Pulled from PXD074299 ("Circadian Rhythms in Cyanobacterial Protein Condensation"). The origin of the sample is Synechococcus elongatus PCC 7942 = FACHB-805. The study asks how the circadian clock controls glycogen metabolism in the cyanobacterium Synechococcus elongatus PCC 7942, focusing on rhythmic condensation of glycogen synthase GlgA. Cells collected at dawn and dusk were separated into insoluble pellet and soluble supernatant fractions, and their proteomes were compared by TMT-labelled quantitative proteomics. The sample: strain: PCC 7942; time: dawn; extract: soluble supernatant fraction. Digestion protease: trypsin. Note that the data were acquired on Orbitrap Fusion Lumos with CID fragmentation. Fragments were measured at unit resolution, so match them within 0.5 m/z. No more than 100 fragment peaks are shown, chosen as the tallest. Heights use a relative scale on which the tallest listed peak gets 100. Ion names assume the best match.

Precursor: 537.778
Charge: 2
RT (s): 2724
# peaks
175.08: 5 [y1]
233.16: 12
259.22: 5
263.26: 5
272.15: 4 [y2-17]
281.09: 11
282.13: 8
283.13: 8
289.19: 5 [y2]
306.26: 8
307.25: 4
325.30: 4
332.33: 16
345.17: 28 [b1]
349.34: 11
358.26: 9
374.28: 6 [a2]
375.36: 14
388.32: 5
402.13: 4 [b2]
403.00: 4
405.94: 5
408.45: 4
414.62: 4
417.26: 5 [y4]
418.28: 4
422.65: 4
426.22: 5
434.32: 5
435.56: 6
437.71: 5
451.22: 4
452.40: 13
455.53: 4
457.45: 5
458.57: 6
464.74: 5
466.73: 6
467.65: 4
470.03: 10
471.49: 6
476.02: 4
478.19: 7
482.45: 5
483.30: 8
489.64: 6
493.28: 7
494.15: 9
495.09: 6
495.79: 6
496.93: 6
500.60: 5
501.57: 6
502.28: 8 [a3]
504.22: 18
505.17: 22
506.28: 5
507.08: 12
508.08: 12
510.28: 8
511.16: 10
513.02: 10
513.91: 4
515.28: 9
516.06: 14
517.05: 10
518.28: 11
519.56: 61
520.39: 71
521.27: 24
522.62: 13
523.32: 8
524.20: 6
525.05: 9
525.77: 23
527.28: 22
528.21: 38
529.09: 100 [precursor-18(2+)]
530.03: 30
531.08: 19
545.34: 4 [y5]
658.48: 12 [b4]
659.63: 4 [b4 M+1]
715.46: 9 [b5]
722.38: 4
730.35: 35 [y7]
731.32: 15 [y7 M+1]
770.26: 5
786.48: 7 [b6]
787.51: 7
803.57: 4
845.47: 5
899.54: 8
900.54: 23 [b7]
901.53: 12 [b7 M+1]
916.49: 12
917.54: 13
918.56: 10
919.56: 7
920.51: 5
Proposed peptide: (+229.16)-DGQQGANR
Match probability: 98%
Alternatives: n/a
Molecular formula: C39[13C]4H72N15[15N]O16; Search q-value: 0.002; Precursor neutral mass: 1073.541 Da